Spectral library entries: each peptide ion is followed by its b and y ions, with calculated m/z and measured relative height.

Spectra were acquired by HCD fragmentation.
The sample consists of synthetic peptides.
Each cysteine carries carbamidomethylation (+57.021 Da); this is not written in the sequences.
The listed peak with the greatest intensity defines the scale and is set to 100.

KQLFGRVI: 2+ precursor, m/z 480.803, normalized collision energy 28
132.102(12.0) y1
231.170(2.0) y2
257.161(10.0) b2
296.184(4.0) y5 2+
365.722(3.0) b6 2+
370.245(9.0) b3
415.256(3.0) b7 2+
416.756(3.0) y7 2+
444.293(18.0) y4
517.313(2.0) b4
591.361(44.0) y5
704.445(100.0) y6
730.436(1.0) b6
832.504(74.0) y7

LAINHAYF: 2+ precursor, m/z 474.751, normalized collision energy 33
166.086(100.0) y1
185.128(95.2) b2
275.161(19.0) b5 2+
537.246(54.0) y4
549.314(30.2) b5
620.352(63.5) b6
651.289(30.2) y5
764.373(42.8) y6
783.415(20.6) b7
835.410(69.8) y7

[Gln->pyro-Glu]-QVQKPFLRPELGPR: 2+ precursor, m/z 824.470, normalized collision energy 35
175.119(3.0) y1
211.108(1.0) b2
329.193(1.0) y3
339.166(3.0) b3
442.277(7.0) y4
591.343(4.0) y10 2+
655.391(1.0) y11 2+
668.373(5.0) y6
824.466(100.0) b7
980.568(2.0) b8
1181.679(1.0) y10
1206.663(3.0) b10

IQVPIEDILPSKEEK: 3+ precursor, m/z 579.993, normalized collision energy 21
242.150(50.9) b2
276.155(3.6) y2
341.218(23.6) b3
359.193(3.6) y6 2+
472.277(1.8) y8 2+
699.380(100.0) y12 2+
717.378(10.9) y6
748.914(92.7) y13 2+
795.425(1.8) b7
812.943(9.1) y14 2+
908.509(1.8) b8

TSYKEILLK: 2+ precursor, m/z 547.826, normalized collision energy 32
147.113(100.0) y1
189.087(41.0) b2
260.197(56.0) y2
352.150(3.0) b3
361.690(2.0) b6 2+
372.255(10.0) y6 2+
373.281(21.0) y3
418.232(2.0) b7 2+
453.787(67.0) y7 2+
480.245(6.0) b4
486.365(19.0) y4
497.303(80.0) y8 2+
609.288(22.0) b5
615.408(50.0) y5
722.372(46.0) b6
743.503(57.0) y6
835.456(49.0) b7
906.566(50.0) y7
948.540(14.0) b8
993.598(10.0) y8

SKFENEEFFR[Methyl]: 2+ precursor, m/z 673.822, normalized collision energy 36
189.135(20.0) y1
216.134(35.0) b2
336.203(5.0) y2
363.203(16.0) b3
483.271(15.0) y3
492.245(4.0) b4
612.314(20.0) y4
630.306(7.0) y9 2+
741.357(16.0) y5
855.400(42.0) y6
984.442(54.0) y7
1131.510(100.0) y8

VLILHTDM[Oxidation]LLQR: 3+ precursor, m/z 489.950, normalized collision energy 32
175.119(12.0) y1
213.160(34.0) b2
303.178(10.0) y2
326.244(2.0) b3
416.262(14.0) y3
515.261(100.0) y8 2+
529.346(9.0) y4
571.803(34.0) y9 2+
628.345(36.0) y10 2+
676.381(14.0) y5
684.887(25.0) y11 2+
791.408(14.0) y6
892.456(37.0) y7
939.497(1.0) b8
1029.515(14.0) y8
1142.599(3.0) y9

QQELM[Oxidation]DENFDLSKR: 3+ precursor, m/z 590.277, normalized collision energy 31
175.119(32.0) y1
252.169(12.0) y4 2+
257.124(9.0) b2
303.214(9.0) y2
309.682(13.0) y5 2+
383.216(24.0) y6 2+
386.167(8.0) b3
390.246(42.0) y3
440.238(23.0) y7 2+
499.251(10.0) b4
503.330(65.0) y4
504.759(22.0) y8 2+
562.273(81.0) y9 2+
618.357(100.0) y5
635.790(96.0) y10 2+
692.332(59.0) y11 2+
756.854(31.0) y12 2+
761.313(8.0) b6
765.425(58.0) y6
879.468(54.0) y7
1008.511(12.0) y8
1123.538(25.0) y9